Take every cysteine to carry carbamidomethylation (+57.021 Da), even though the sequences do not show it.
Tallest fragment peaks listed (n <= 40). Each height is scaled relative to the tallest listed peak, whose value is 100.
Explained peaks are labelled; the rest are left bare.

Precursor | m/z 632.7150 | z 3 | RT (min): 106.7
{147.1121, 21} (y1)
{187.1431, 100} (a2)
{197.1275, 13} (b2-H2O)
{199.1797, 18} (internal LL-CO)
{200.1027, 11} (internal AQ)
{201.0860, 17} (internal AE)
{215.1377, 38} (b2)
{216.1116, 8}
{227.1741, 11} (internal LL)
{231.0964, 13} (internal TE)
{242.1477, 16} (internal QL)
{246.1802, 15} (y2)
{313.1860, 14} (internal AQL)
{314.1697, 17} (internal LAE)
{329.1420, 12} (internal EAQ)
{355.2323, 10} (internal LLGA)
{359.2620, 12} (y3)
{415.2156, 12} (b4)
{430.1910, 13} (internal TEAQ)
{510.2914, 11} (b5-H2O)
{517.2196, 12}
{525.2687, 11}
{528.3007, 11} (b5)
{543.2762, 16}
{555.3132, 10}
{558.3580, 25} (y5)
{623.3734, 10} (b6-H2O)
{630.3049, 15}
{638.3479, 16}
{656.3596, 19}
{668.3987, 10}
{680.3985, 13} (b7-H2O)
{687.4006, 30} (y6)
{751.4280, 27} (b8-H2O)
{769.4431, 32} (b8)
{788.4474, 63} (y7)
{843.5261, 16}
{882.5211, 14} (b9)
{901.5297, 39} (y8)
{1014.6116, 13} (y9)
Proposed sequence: TLAELLGALLLTEAQLVK
Conf.: 0.90
Calculated mass: 1895.1343 Da | Share of listed intensity explained: 83% | Bond coverage: 12 of 17 | From protein: Uncharacterized protein (PTTT1_LOCUS17004, A0A8J9T127) | Residues: 254-271 | Neutral mass: 1895.123 Da

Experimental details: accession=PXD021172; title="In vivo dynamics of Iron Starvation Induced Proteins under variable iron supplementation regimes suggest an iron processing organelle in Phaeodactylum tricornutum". The sample was sourced from Phaeodactylum tricornutum. Sample details: material: cells. The digest was prepared with trypsin. Analysis was carried out on Q Exactive Plus.